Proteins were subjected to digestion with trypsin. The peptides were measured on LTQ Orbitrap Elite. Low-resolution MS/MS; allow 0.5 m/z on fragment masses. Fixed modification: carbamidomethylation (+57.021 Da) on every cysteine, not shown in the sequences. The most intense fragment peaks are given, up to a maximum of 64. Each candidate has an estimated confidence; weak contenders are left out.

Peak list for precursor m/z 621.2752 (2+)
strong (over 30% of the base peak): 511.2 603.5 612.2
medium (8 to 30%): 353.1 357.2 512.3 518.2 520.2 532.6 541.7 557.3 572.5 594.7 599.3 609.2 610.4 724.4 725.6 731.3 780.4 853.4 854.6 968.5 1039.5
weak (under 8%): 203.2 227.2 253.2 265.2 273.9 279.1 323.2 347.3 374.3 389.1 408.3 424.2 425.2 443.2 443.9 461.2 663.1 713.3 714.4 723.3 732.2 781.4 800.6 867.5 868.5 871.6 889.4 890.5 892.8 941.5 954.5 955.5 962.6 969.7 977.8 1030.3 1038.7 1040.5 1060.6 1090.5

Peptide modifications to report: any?
Yes (a SILAC label on K12).

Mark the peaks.
353.1: y(3) +SDK[+4.0251], 424.2: y(4) +A, 511.2: y(5) +S, 610.4: y(6) +V, 724.4: y(7) +N, 853.4: y(8) +E, 968.5: y(9) +D, 1039.5: y(10) +A, 520.2: y(10) 2+, 203.2: b(2) +SD, 389.1: b(4) +AD, 518.2: b(5) +E, 731.3: b(7) +NV, 889.4: b(9) +SA, 713.3: b(7)-H2O, 612.2: prec-H2O 2+, 512.3: y(5) M+1, 725.6: y(7) M+1, 732.2: b(7) M+1, 969.7: y(9) M+1, 1040.5: y(10) M+1

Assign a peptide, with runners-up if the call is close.
SDADENVSASDK[+4.0251] (confidence 0.99)

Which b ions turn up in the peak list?
b2, b4, b5, b7 and b9.

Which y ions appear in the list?
y3, y4, y5, y6, y7, y8, y9 and y10.

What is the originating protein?
DNA repair protein RAD50 (RAD50, Q92878), residues 1167 to 1178.